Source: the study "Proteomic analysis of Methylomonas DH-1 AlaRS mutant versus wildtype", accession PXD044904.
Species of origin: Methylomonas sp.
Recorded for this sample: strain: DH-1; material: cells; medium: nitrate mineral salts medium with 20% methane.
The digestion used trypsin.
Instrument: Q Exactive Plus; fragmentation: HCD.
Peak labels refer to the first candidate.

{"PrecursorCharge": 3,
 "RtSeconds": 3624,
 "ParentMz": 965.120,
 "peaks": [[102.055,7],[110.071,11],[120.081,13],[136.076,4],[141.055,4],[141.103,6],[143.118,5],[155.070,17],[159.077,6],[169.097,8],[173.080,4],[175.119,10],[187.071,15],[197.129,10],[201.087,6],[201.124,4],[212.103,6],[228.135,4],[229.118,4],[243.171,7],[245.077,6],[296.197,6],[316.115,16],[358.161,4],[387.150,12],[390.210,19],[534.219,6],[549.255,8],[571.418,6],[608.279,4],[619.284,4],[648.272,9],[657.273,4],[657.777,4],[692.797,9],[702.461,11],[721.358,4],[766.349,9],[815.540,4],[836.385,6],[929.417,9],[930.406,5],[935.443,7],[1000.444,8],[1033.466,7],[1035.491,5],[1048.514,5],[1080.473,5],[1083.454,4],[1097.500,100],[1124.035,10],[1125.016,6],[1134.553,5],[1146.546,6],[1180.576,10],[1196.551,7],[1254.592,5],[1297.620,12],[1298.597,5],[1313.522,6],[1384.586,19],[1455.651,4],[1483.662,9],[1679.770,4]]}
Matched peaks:
- 175.119: y(1) +R
- 390.210: y(3) +SQ
- 619.284: y(5) +ND
- 766.349: y(6) +F
- 929.417: y(7) +Y
- 1000.444: y(8) +A
- 1097.500: y(9) +P
- 549.255: y(9)^2
- 1297.620: y(11) +TV
- 1124.035: y(20)^2
- 1180.576: y(21)^2 +L
- 187.071: b(2) +DA
- 316.115: b(3) +E
- 387.150: b(4) +A
- 534.219: b(5) +F
- 1083.454: b(10)
- 1384.586: b(13) +TEA
- 1483.662: b(14) +V
- 1080.473: y(9)-NH3
- 1679.770: b(16)-H2O
- 159.077: a(2)
- 141.103: PA-CO internal
- 169.097: PA internal
- 197.129: VP internal
- 201.087: AE internal
- 201.124: VT internal
- 229.118: EV internal
- 102.055: E immonium
- 120.081: F immonium
- 136.076: Y immonium
Possible sequences: {"DAEAFLGEEVTEAVITVPAYFNDSQR, carrying a sodium ion in place of a proton (+21.982 Da) at an undetermined site": "90%"}
Observed mass: 2892.338 Da